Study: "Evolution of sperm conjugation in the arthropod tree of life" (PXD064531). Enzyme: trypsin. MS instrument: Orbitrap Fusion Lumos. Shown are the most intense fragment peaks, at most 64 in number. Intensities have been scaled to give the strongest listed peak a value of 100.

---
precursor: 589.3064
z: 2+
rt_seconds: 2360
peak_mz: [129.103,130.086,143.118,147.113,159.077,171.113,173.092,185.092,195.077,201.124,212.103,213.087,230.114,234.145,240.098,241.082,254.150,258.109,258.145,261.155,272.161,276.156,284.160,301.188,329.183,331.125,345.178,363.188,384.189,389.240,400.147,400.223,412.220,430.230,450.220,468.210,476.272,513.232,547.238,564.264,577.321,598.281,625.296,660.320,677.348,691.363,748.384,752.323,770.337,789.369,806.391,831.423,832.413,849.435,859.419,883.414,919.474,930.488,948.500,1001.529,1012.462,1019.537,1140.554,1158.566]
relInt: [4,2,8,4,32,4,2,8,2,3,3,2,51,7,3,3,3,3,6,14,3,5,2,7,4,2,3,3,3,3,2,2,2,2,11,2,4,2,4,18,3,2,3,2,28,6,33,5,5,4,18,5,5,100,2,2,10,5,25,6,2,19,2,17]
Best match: SAAVTALNSESK
Chance of being right: 0.99
Modified residues: none
Elemental formula: C48H84N14O20
Calculated monoisotopic mass: 1176.5986 Da
Explained intensity: 74%
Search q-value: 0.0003
Neutral mass: 1176.598 Da
Termini: one end was not made by the enzyme
Identified fragments:
y1 147.113
y2 234.145
y3 363.188
y4 450.220
y5 564.264
y6 677.348
y7 748.384
y8 849.435
y9 948.500
y10 1019.537
b2 159.077
b3 230.114
b4 329.183
b5 430.230
y1-H2O 129.103
y1-NH3 130.086
y3-H2O 345.178
y5-NH3 547.238
y6-NH3 660.320
y8-H2O 831.423
y8-NH3 832.413
y9-H2O 930.488
y10-H2O 1001.529
b3-H2O 212.103
b5-H2O 412.220
a4 301.188
AV-CO internal 143.118
AV internal 171.113
TA internal 173.092
VT internal 201.124
AVT-H2O internal 254.150
AVT internal 272.161
NSE internal 331.125
TALN internal 400.223